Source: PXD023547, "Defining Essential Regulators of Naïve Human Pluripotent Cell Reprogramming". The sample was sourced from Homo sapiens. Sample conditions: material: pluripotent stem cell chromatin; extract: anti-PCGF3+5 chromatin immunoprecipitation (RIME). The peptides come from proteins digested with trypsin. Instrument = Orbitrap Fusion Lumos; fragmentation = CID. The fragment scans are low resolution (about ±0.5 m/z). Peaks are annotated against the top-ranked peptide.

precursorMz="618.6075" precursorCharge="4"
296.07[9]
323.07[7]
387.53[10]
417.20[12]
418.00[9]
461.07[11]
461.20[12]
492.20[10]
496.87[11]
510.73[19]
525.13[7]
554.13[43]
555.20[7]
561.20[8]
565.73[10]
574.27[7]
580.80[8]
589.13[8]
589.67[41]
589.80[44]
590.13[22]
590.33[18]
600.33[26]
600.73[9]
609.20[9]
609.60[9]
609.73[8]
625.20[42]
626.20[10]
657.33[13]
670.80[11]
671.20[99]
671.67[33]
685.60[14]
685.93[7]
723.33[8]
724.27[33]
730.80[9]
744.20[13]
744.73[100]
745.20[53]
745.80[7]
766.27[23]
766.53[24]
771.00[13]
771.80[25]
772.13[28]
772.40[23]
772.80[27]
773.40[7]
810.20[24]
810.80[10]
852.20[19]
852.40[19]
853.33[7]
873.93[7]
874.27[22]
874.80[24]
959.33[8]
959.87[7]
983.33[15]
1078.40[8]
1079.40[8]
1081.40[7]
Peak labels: y3 (417.20), b3^2+ (461.20), y8^2+ (492.20), b4^2+ (510.73), y4 (554.13), y4 13C (555.20), b5^2+ (561.20), y9^2+ (565.73), b6^2+ (589.80), y5 (625.20), y5 13C (626.20), b7^2+ (671.20), y6 (724.27), b8^2+ (744.73), b9^2+ (810.80), y7 (852.40), y7 13C (853.33), b12^2+ (959.33), y8 (983.33)
First choice: (tmtpro)-K(tmtpro)ALVTGYFMQVAHLER
Probability correct: 0.99
Mods: a TMTpro tag on the N-terminus and a TMTpro tag on K1
Molecular formula: C101[13C]14H185N25[15N]4O28S
Monoisotopic mass: 2470.4016 Da
Precursor mass error: -0.3 ppm
Explained intensity: 42%
Bonds covered: 11 of 15
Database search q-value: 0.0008
Protein: ATP-dependent RNA helicase DHX15 (DHX15, O43143)
Position in protein: 691-706
Observed mass: 2470.401 Da
Residues whose order the peaks leave open: K1-L3, L14-R16